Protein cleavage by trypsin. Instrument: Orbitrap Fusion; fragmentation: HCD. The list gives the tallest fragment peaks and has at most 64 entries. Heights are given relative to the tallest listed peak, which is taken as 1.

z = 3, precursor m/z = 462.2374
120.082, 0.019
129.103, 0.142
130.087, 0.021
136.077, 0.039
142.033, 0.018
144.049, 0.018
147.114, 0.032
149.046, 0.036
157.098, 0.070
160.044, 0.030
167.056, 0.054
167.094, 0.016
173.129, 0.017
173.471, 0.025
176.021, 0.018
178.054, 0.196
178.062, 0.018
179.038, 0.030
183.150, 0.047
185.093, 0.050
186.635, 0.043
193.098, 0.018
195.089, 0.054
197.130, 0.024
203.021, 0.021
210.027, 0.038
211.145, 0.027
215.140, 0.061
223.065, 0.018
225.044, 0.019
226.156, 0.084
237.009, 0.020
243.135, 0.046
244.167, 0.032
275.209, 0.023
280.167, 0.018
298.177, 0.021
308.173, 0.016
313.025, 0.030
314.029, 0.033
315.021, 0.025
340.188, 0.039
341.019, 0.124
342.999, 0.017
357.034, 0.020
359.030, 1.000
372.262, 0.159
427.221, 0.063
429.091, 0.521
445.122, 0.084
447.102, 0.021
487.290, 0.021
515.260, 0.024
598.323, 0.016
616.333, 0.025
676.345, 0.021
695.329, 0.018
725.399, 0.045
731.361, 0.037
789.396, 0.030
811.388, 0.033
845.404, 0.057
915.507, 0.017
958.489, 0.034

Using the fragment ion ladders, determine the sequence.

Precursor m/z 462.2374, charge 3+, neutral mass 1383.690 Da.

The y series goes from the C-terminus, and its starting value is water plus a proton (19.018):
y1 147.114: +128.096 = K
y2 275.209: +128.095 = K
y3 372.262: +97.053 = P
y4 487.290: +115.028 = D
y5 616.333: +129.043 = E
y6 731.361: +115.028 = D
y7 845.404: +114.043 = N
y8 958.489: +113.085 = L/I
Last y ion to whole peptide (MH+): 426.21 = an open gap

Start at 1.007 (a proton) and follow the b series from the N-terminus:
b2 185.093: +184.086 = a gap, perhaps P + S
b3 298.177: +113.084 = L/I
b4 427.221: +129.044 = E

Combined: [gap 184.086]LELNDEDPKK. These steps give only the mass of each gap. Any L could be I.

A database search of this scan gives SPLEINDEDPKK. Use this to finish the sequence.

SP accounts for the 184.086 gap (calc. 184.085).
Calculated mass 1383.688 Da; observed 1383.690 Da.

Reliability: 99%
Marked peaks: 372.262 [y(3)]; 129.103 [y(1)-H2O]; 157.098 [a(2)]; 427.221 [b(4)]; 845.404 [y(7)]; 185.093 [b(2)]; 186.635 [y(3)(2+)]; 731.361 [y(6)]; 958.489 [y(8)]; 147.114 [y(1)]; 616.333 [y(5)]; 275.209 [y(2)]; 298.177 [b(3)]; 487.290 [y(4)]; 130.087 [y(1)-NH3]; 280.167 [b(3)-H2O]; 598.323 [y(5)-H2O]